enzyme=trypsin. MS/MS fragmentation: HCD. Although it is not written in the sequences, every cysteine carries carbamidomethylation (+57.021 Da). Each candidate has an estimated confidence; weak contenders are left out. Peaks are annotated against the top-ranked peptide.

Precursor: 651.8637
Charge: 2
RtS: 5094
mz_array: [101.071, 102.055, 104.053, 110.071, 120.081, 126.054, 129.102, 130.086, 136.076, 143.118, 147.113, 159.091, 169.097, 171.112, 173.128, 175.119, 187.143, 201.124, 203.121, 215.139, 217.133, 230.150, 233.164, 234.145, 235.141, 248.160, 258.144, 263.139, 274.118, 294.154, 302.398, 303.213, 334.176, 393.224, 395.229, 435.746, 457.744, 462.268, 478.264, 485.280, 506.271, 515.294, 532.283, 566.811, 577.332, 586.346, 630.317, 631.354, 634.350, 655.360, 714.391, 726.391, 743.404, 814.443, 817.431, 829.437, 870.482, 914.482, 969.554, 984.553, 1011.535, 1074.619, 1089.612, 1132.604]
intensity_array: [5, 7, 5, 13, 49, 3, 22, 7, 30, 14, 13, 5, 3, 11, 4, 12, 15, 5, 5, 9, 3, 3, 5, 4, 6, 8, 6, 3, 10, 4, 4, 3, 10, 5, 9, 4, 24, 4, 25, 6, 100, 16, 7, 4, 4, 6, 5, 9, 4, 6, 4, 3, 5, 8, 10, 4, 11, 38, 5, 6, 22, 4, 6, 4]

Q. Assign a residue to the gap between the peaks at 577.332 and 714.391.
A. The peaks are 137.059 apart, matching histidine (H) with residue mass 137.059.

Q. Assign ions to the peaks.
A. 147.113 = y1 | 234.145 = y2 | 478.264 = y4 | 577.332 = y5 | 714.391 = y6 | 870.482 = y8 | 435.746 = y8++ | 969.554 = y9 | 485.280 = y9++ | 1132.604 = y10 | 566.811 = y10++ | 171.112 = b2 | 334.176 = b3 | 726.391 = b7 | 129.102 = y1-H2O | 130.086 = y1-NH3 | 143.118 = a2 | 294.154 = int. GVH | 393.224 = int. VGVH | 110.071 = immonium H | 120.081 = immonium F | 136.076 = immonium Y

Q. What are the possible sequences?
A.
1. AVYVGVHVPFSK (confidence 99%)